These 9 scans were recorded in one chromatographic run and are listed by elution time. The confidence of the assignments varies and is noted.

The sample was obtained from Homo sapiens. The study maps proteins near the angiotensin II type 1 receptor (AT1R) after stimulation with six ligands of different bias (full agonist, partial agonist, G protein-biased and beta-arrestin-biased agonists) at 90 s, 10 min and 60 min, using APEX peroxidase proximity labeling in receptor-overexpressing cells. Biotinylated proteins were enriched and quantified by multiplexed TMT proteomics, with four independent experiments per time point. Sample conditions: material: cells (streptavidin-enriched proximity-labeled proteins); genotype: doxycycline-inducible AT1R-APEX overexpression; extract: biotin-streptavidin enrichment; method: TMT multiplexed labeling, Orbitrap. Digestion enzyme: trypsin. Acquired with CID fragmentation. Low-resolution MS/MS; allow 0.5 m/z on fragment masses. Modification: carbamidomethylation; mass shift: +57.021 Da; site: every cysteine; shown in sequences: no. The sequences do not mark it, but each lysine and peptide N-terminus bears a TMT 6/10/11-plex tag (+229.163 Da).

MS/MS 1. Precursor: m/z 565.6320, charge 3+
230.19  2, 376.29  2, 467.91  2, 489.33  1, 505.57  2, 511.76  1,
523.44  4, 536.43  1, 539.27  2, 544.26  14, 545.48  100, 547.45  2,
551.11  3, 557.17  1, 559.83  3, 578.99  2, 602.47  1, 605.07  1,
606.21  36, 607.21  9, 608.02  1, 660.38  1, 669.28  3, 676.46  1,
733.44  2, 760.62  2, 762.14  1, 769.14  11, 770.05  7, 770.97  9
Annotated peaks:
- y2, 539.27
- y7²⁺, 545.48
- precursor-H2O³⁺, 559.83
- b8²⁺, 578.99
- b3, 606.21
- b3 isotope, 607.21
Sequences that fit:
1. NFDTGLQEYK + a sodium ion in place of a proton (+21.982 Da) (site open), probability 70%

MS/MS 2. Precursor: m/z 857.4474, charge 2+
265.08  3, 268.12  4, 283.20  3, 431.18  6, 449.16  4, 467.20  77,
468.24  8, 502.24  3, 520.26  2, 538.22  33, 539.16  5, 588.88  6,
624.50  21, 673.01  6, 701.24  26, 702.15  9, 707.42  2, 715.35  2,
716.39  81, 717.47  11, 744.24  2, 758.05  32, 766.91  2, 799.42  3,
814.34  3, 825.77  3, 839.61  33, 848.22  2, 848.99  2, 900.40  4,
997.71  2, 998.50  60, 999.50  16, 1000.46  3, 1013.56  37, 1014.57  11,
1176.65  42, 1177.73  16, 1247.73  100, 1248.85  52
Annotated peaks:
- y2-H2O, 265.08
- y2, 283.20
- y4-H2O, 449.16
- y4, 467.20
- y4 isotope, 468.24
- y5-H2O, 520.26
- y5, 538.22
- y5 isotope, 539.16
- y6, 701.24
- y6 isotope, 702.15
- b6, 716.39
- b6 isotope, 717.47
- y7, 814.34
- b8, 900.40
- y9, 998.50
- y9 isotope, 999.50
- b9, 1013.56
- b9 isotope, 1014.57
- b10, 1176.65
- b10 isotope, 1177.73
- b11, 1247.73
- b11 isotope, 1248.85
Sequences that fit:
1. AATSGVPSIYAPSTY, probability 90%
Modified residues: only the fixed ones
Matched intensity: 82%
Protein: Lipolysis-stimulated lipoprotein receptor (LSR, Q86X29)
Protein's organism: Homo sapiens

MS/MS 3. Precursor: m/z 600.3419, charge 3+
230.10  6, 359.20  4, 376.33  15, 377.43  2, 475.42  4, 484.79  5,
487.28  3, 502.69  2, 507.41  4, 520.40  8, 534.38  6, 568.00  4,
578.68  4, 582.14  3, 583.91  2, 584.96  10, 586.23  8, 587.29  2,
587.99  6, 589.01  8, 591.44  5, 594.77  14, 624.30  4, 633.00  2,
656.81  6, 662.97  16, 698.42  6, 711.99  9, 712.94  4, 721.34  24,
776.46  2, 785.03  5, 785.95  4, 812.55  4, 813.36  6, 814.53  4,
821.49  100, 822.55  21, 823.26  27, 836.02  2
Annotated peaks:
- y1, 376.33
- y1 isotope, 377.43
- y2, 475.42
- b2, 487.28
- precursor-H2O³⁺, 594.77
- b9²⁺, 662.97
- y10-H2O²⁺, 711.99
- y10²⁺, 721.34
Sequences that fit:
1. EQLAFQVEQVK and a sodium ion in place of a proton (+21.982 Da), position not fixed by the fragments, probability 60%

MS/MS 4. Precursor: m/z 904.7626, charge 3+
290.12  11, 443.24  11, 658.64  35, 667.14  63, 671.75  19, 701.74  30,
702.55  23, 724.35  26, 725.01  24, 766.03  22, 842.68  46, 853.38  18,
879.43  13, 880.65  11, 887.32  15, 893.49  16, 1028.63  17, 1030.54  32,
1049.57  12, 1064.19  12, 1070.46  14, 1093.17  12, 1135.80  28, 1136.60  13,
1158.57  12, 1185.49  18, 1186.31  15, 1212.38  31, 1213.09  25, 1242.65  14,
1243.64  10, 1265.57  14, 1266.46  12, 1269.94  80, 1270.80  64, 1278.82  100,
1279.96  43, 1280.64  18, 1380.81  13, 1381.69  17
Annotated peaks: nothing assigned
Sequences that fit: no reliable match

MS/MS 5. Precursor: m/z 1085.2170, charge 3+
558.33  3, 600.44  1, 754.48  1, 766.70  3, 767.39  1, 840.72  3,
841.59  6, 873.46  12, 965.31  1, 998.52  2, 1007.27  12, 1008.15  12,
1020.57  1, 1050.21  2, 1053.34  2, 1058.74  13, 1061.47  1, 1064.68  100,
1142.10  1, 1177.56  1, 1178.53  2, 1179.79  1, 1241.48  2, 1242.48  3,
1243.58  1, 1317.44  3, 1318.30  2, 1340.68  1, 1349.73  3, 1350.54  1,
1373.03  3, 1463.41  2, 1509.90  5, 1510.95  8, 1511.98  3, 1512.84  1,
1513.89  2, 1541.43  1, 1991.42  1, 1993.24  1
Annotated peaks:
- b3, 558.33
- b5, 754.48
- y19²⁺, 1007.27
- y20²⁺, 1064.68
- y14, 1509.90
Sequences that fit:
1. TVQPVAM[+15.9949]GPDGLPVDASSVSNNYIQTLGR with a sodium ion in place of a proton (+21.982 Da); the site is not settled, probability 40%

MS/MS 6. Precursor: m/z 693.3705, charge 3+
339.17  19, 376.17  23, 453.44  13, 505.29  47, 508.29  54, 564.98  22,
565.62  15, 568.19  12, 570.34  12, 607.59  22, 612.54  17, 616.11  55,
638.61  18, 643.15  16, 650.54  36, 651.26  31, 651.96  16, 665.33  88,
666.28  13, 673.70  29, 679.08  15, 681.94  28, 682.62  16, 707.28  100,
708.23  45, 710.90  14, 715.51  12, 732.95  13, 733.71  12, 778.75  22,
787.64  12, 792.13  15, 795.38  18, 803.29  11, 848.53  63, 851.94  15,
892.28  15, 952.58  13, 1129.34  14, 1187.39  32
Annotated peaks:
- y1, 376.17
- y2, 505.29
- y8²⁺, 616.11
- b9²⁺, 650.54
- y3, 665.33
- y3 isotope, 666.28
- y9²⁺, 673.70
- b10²⁺, 707.28
- b4-H2O, 715.51
- b11²⁺, 787.64
- y11²⁺, 803.29
- b5, 848.53
- b12²⁺ or y12-H2O²⁺, 851.94
- y5, 892.28
Sequences that fit:
1. QN[+0.9840]FIDPLQNLCEK, probability 50%
2. Q[+0.9840]NFIDPLQNLCEK, probability 45%
Protein: Endophilin-A2 (SH3GL1, Q99961)
Protein's organism: Homo sapiens

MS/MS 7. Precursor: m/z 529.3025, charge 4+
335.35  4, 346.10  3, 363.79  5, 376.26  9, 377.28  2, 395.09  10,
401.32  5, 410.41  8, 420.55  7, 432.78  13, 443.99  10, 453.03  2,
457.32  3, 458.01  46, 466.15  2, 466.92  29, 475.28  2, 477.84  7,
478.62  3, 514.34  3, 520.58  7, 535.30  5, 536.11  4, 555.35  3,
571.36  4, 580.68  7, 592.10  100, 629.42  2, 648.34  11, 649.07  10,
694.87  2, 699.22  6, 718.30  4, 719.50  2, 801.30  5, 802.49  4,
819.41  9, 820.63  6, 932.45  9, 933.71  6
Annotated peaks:
- y1, 376.26
- y1 isotope, 377.28
- y9³⁺, 395.09
- b5²⁺, 410.41
- y10³⁺, 432.78
- y2-H2O, 457.32
- y2, 475.28
- y7²⁺, 477.84
- y8²⁺, 535.30
- b3, 555.35
- y9²⁺, 592.10
- y10²⁺, 648.34
- b10²⁺, 694.87
- b4, 718.30
- b4 isotope, 719.50
- b5-H2O, 801.30
- b5, 819.41
- b6, 932.45
Sequences that fit:
1. PIDYTILDDIGHGVK, probability 99%
Modified residues: only the fixed ones
Matched intensity: 54%
Protein: Abl interactor 2 (ABI2, Q9NYB9)
Protein's organism: Homo sapiens

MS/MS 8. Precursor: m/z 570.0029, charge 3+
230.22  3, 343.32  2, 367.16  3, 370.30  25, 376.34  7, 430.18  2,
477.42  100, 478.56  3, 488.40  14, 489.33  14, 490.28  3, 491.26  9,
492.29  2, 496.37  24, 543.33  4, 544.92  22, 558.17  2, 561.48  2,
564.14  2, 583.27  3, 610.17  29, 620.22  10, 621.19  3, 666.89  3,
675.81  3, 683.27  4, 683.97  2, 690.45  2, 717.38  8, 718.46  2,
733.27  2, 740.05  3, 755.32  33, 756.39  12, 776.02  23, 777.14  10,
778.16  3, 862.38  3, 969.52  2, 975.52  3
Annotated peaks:
- b1, 343.32
- y1, 376.34
- b2, 430.18
- y6²⁺, 477.42
- b7²⁺, 496.37
- b3, 543.33
- precursor-H2O³⁺, 564.14
- y8²⁺, 583.27
- b9²⁺, 610.17
- b10²⁺, 666.89
- y10²⁺, 683.27
- y4, 717.38
- y4 isotope, 718.46
- b5, 755.32
- b5 isotope, 756.39
Sequences that fit:
1. ISIPDVDLDLK with a sodium ion in place of a proton (+21.982 Da); the site is not settled, probability 90%
Protein: Neuroblast differentiation-associated protein AHNAK (AHNAK, Q09666)
Protein's organism: Homo sapiens

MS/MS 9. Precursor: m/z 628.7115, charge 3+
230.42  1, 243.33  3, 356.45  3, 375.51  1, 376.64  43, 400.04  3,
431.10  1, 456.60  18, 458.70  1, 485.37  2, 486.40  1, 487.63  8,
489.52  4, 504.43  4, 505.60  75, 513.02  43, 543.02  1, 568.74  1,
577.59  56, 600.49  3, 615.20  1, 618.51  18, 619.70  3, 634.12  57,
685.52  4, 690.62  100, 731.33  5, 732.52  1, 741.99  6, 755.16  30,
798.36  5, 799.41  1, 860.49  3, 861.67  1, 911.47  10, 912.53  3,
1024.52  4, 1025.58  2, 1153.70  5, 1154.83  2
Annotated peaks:
- b6²⁺, 456.60
- y6²⁺, 487.63
- y2, 505.60
- b7²⁺, 513.02
- b8²⁺, 577.59
- y3-H2O, 600.49
- y3, 618.51
- y3 isotope, 619.70
- b9²⁺, 634.12
- b10²⁺, 690.62
- y4, 731.33
- y4 isotope, 732.52
- b11²⁺, 755.16
- b5, 798.36
- b5 isotope, 799.41
- y5, 860.49
- y5 isotope, 861.67
- b6, 911.47
- b6 isotope, 912.53
- b7, 1024.52
- b7 isotope, 1025.58
- b8, 1153.70
- b8 isotope, 1154.83
Sequences that fit:
1. DLPNELIELLEK, probability 90%
Modified residues: only the fixed ones
Matched intensity: 85%